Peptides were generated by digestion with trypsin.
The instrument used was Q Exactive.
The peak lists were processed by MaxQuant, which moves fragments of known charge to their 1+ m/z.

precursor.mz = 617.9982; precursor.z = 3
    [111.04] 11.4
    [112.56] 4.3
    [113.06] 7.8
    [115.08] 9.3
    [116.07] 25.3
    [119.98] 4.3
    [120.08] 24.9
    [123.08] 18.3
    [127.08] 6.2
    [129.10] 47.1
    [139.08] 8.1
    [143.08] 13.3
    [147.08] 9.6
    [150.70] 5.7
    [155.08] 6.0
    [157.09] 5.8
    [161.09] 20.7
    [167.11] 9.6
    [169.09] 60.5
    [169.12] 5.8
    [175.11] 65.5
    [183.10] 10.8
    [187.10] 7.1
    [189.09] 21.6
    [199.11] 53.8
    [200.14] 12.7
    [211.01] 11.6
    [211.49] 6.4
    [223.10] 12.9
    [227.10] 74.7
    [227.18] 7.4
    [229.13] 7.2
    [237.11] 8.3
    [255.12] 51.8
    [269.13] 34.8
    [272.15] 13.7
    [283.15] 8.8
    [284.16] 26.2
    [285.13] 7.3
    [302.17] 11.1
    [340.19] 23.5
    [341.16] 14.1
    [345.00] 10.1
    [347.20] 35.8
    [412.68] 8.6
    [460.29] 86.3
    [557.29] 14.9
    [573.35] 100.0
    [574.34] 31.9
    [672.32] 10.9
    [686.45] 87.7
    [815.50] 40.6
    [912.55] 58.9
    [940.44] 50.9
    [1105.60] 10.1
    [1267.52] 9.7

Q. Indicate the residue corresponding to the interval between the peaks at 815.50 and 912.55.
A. Measured gap 97.05 versus residue mass 97.05: a match to proline (P).

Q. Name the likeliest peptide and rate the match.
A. AKLEDDPGNPELILTAR
Estimated probability: 99%

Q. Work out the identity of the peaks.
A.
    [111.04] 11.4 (n/a)
    [112.56] 4.3 (n/a)
    [113.06] 7.8 (n/a)
    [115.08] 9.3 (n/a)
    [116.07] 25.3 (n/a)
    [119.98] 4.3 (n/a)
    [120.08] 24.9 (n/a)
    [123.08] 18.3 (n/a)
    [127.08] 6.2 (n/a)
    [129.10] 47.1 (n/a)
    [139.08] 8.1 (n/a)
    [143.08] 13.3 (n/a)
    [147.08] 9.6 (n/a)
    [150.70] 5.7 (n/a)
    [155.08] 6.0 (n/a)
    [157.09] 5.8 (n/a)
    [161.09] 20.7 (n/a)
    [167.11] 9.6 (n/a)
    [169.09] 60.5 (n/a)
    [169.12] 5.8 (n/a)
    [175.11] 65.5 (n/a)
    [183.10] 10.8 (n/a)
    [187.10] 7.1 (n/a)
    [189.09] 21.6 (n/a)
    [199.11] 53.8 (n/a)
    [200.14] 12.7 (b2)
    [211.01] 11.6 (n/a)
    [211.49] 6.4 (n/a)
    [223.10] 12.9 (n/a)
    [227.10] 74.7 (n/a)
    [227.18] 7.4 (n/a)
    [229.13] 7.2 (y2-NH3)
    [237.11] 8.3 (n/a)
    [255.12] 51.8 (n/a)
    [269.13] 34.8 (int. PGN)
    [272.15] 13.7 (n/a)
    [283.15] 8.8 (n/a)
    [284.16] 26.2 (n/a)
    [285.13] 7.3 (n/a)
    [302.17] 11.1 (n/a)
    [340.19] 23.5 (int. PEL)
    [341.16] 14.1 (n/a)
    [345.00] 10.1 (n/a)
    [347.20] 35.8 (y3)
    [412.68] 8.6 (n/a)
    [460.29] 86.3 (y4)
    [557.29] 14.9 (b5)
    [573.35] 100.0 (n/a)
    [574.34] 31.9 (n/a)
    [672.32] 10.9 (b6)
    [686.45] 87.7 (y6)
    [815.50] 40.6 (y7)
    [912.55] 58.9 (y8)
    [940.44] 50.9 (b9)
    [1105.60] 10.1 (n/a)
    [1267.52] 9.7 (n/a)

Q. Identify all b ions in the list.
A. b2, b5, b6 and b9.